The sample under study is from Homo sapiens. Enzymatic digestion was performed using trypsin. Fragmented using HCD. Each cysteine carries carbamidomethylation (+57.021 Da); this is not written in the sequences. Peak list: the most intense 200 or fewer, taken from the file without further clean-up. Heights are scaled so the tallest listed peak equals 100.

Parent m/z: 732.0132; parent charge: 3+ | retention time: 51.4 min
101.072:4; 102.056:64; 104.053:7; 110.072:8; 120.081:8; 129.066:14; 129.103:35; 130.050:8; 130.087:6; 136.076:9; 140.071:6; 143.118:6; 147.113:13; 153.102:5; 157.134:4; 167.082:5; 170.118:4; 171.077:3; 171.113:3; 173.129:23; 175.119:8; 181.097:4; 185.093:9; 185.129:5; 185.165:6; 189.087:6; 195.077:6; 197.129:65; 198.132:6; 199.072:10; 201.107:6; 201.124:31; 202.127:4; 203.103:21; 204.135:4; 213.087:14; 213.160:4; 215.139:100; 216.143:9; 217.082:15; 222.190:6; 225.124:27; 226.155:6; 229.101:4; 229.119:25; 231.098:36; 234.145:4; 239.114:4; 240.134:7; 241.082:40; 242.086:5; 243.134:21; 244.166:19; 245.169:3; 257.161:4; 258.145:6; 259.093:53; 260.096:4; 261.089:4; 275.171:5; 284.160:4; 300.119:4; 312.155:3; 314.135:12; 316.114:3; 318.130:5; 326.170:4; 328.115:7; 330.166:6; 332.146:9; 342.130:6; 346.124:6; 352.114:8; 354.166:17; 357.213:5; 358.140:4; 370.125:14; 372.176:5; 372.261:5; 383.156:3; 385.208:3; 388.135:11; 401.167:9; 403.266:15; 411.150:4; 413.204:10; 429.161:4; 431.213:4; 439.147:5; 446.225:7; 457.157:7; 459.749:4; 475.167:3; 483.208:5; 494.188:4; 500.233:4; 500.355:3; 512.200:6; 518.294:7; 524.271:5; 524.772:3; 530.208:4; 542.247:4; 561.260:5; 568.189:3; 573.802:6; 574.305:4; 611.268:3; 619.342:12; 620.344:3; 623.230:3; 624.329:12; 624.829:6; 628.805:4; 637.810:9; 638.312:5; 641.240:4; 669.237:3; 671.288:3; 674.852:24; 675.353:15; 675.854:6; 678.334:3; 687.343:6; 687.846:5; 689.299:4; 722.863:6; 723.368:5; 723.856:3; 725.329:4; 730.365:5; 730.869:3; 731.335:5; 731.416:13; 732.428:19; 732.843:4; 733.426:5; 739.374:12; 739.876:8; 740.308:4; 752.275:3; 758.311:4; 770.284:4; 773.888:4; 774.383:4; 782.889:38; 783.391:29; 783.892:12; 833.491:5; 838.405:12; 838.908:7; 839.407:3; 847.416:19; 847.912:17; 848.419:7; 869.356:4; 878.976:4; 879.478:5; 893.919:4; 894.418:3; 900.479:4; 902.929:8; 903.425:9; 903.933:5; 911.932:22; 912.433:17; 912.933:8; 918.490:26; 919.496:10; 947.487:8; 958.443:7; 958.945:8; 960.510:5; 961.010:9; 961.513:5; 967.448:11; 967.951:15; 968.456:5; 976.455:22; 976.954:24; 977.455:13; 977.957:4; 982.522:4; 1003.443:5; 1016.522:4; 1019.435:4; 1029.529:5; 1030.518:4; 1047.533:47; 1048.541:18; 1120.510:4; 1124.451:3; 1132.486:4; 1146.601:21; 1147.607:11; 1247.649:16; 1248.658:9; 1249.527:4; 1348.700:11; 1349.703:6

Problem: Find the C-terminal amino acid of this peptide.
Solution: Lysine (K)

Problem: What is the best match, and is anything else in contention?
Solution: EIEEESETTVEADLTDKQK (0.99)

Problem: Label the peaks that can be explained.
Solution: 101.072: imm(Q), 102.056: a1+, 129.103: y1-H2O+, 130.087: y1-NH3+, 147.113: y1+, 173.129: int(TV-CO), 185.093: int(TT-H2O), 189.087: int(ES-CO), 199.072: int(ES-H2O), 201.124: int(TV), 202.127: int(TV) iso1, 203.103: int(TT), 213.087: int(ET-H2O), 215.139: a2+, 216.143: a2+ iso1, 217.082: int(ES), 225.124: b2-H2O+, 229.119: int(VE), 231.098: int(ET), 241.082: int(EE-H2O), 242.086: int(EE-H2O) iso1, 243.134: b2+, 257.161: y2-H2O+, 258.145: y2-NH3+, 259.093: int(EE), 260.096: int(EE) iso1, 275.171: y2+, 300.119: int(SET-H2O), 312.155: int(TVE-H2O), 314.135: int(ETT-H2O), 316.114: int(EAD), 318.130: int(SET), 328.115: int(EES-H2O), 330.166: int(TVE), 332.146: int(ETT), 346.124: int(EES), 354.166: b3-H2O+, 370.125: int(EEE-H2O), 372.176: b3+, 388.135: int(EEE), 403.266: y3+, 431.213: int(ETTV), 459.749: y8++, 475.167: int(EEES), 483.208: b4-H2O+, 518.294: y4+, 524.271: y9++, 524.772: y9++ iso1, 573.802: y10++, 574.305: y10++ iso1, 619.342: y5+, 620.344: y5+ iso1, 624.329: y11++, 624.829: y11++ iso1, 674.852: y12++, 675.353: y12++ iso1, 675.854: y12++ iso2, 730.365: y13-H2O++, 730.869: y13-H2O++ iso1, 739.374: y13++, 739.876: y13++ iso1, 773.888: y14-H2O++, 774.383: y14-NH3++, 782.889: y14++, 783.391: y14++ iso1, 783.892: y14++ iso2, 838.405: y15-H2O++, 838.908: y15-H2O++ iso1, 839.407: y15-H2O++ iso2, 847.416: y15++, 847.912: y15++ iso1, 848.419: y15++ iso2, 900.479: y8-H2O+, 902.929: y16-H2O++, 903.425: y16-H2O++ iso1, 903.933: y16-H2O++ iso2, 911.932: y16++, 912.433: y16++ iso1, 912.933: y16++ iso2, 918.490: y8+, 919.496: y8+ iso1, 967.448: y17-H2O++, 967.951: y17-H2O++ iso1, 968.456: y17-H2O++ iso2, 976.455: y17++, 976.954: y17++ iso1, 977.455: y17++ iso2, 977.957: y17++ iso3, 1029.529: y9-H2O+, 1047.533: y9+, 1048.541: y9+ iso1, 1146.601: y10+, 1147.607: y10+ iso1, 1247.649: y11+, 1248.658: y11+ iso1, 1348.700: y12+, 1349.703: y12+ iso1